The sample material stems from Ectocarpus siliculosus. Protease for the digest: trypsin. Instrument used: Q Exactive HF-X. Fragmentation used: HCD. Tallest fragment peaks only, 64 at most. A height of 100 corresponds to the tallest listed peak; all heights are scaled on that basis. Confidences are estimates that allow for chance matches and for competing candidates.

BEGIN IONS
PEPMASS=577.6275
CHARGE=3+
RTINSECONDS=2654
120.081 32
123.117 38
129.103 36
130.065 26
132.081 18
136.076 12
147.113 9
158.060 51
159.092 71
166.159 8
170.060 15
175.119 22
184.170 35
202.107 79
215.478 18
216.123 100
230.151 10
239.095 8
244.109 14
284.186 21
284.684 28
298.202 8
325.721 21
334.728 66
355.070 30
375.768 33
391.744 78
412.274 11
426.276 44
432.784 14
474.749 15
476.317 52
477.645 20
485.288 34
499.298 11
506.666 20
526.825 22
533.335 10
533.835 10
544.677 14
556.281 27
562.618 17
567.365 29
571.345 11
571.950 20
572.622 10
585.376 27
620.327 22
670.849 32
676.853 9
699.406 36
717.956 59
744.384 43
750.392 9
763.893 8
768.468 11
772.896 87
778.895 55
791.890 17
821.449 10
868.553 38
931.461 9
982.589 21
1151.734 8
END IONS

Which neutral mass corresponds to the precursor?
1729.861 Da [(m/z − 1.00728) × 3].

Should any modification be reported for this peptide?
No, none.

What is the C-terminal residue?
Residue: arginine (R).

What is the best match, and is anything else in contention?
WGFTKYPREEYVR, almost certain, 99%

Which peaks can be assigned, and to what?
mz,ion
120.081,imm(F)
136.076,imm(Y)
159.092,imm(W)
175.119,y1
244.109,b2
474.749,y7^2
556.281,y8^2
571.950,prec-NH3^3
620.327,b5
670.849,y10^2
744.384,y11^2
763.893,y12-H2O^2
772.896,y12^2
931.461,y7-NH3